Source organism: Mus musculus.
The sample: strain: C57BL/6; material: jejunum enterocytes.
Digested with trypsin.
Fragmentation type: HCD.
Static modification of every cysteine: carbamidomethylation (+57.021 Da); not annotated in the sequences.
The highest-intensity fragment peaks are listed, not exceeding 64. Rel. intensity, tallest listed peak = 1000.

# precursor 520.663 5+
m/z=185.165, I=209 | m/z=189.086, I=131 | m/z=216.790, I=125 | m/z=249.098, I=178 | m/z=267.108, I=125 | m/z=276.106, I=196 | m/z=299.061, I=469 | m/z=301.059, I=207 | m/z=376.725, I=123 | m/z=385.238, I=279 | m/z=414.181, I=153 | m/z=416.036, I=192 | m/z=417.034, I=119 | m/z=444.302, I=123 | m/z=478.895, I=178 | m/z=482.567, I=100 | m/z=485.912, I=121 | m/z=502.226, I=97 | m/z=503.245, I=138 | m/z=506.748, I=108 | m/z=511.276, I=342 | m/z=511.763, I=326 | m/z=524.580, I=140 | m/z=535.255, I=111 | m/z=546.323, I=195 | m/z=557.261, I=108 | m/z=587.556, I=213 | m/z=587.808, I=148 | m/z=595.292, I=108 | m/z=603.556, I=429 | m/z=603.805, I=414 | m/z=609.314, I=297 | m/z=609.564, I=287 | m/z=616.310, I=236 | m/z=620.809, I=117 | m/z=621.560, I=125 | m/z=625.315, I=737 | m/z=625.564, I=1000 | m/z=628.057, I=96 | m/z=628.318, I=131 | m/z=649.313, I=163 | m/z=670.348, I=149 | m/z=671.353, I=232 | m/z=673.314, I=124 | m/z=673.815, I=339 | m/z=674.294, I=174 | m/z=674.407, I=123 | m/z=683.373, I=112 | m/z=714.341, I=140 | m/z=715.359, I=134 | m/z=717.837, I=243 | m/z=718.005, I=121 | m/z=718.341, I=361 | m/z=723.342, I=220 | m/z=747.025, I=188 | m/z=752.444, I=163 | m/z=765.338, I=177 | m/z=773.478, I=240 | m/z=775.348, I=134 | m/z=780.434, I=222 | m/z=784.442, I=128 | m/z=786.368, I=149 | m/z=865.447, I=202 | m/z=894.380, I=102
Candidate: TSNRPLM[Oxidation]VIHHLDECPHSQALK 90%
Modifications: oxidation on M7; Formula: C110H179N35O34S2; Explained intensity: 17%; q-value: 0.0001; Species: Mus musculus; Neutral mass: 2598.279 Da; Order taken from the database: T1-S2, N3-M7, V8-I9, L12-D13, E14-C15, Q19-K22
Fragment matches: 189.086 is b2; 478.895 is y12^3; 524.580 is y13^3; 535.255 is y9^2; 546.323 is y5; 595.292 is y15^3; 649.313 is y11^2; 683.373 is y6; 714.341 is b18^3; 717.837 is y12^2; 718.341 is y12^2+i; 780.434 is y7; 786.368 is y13^2